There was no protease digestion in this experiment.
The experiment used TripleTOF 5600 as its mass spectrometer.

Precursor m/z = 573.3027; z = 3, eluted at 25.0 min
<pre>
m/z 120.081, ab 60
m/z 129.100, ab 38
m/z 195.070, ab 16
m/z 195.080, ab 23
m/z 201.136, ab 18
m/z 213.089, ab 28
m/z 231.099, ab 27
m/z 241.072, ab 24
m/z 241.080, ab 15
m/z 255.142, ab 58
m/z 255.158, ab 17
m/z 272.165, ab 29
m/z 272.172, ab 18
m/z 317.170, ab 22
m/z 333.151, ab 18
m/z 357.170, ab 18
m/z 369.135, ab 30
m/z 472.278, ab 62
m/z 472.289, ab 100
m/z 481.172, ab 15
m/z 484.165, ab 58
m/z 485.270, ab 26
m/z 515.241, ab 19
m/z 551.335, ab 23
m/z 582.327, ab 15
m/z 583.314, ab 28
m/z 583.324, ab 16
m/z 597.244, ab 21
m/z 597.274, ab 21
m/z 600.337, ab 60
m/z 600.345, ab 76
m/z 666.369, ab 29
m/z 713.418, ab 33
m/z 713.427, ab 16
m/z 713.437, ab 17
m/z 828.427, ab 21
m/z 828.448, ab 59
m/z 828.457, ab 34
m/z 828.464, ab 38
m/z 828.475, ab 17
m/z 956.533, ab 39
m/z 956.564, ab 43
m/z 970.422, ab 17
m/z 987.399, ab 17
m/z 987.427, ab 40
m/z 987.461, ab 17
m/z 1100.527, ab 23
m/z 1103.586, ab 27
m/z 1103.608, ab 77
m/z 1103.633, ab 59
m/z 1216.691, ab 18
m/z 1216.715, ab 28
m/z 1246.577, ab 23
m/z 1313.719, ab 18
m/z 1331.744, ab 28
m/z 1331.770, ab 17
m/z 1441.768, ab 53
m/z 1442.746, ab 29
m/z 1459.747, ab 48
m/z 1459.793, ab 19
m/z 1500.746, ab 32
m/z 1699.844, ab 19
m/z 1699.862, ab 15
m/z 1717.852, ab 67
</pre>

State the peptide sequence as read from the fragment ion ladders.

Given a precursor m/z of 573.3027 and a charge of 3+, the neutral mass equals 1716.886 Da.

y-ion ladder, read starting at the C-terminus, from H2O plus a proton (19.018):
y2 272.172: +253.154 = maybe P + R; order not shown
y4 472.289: +200.117 = maybe L/I + S, or T + V; order not shown
y5 600.345: +128.056 = Q
y6 713.427: +113.082 = L/I
y7 828.457: +115.030 = D
y8 956.564: +128.107 = K
y9 1103.633: +147.069 = F
y10 1216.715: +113.082 = L/I
y11 1331.744: +115.029 = D
y12 1459.793: +128.049 = Q
Remaining mass between the last y ion and MH+: 258.10 = perhaps E + E

Sequence with mass gaps: <gap 258.10>QDLFKDLQ<gap 200.117><gap 253.154>. L stands for leucine or isoleucine, which have the same mass.

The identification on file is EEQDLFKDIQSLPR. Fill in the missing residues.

EE accounts for the 258.10 gap (calc. 258.085).
SL accounts for the 200.117 gap (calc. 200.116).
PR accounts for the 253.154 gap (calc. 253.154).
Total: 1716.868 Da calculated, 1716.886 Da from the precursor.

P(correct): 0.99
Explained peaks:
mz,ion
472.289,y4
600.345,y5
120.081,imm F
1103.633,y9
484.165,b4-H2O
255.142,y2-NH3
1441.768,y12-H2O
956.564,y8
987.427,b8-H2O
828.457,y7
369.135,b3-H2O
666.369,y11²⁺
1442.746,y12-NH3
1331.744,y11
1216.715,y10
231.099,a2
485.270,internal-KDIQ
1246.577,b10
1100.527,b9-H2O
597.244,b5-H2O
1459.793,y12
272.172,y2
1313.719,y11-H2O
713.427,y6
583.324,y5-NH3
582.327,y5-H2O
241.080,b2-H2O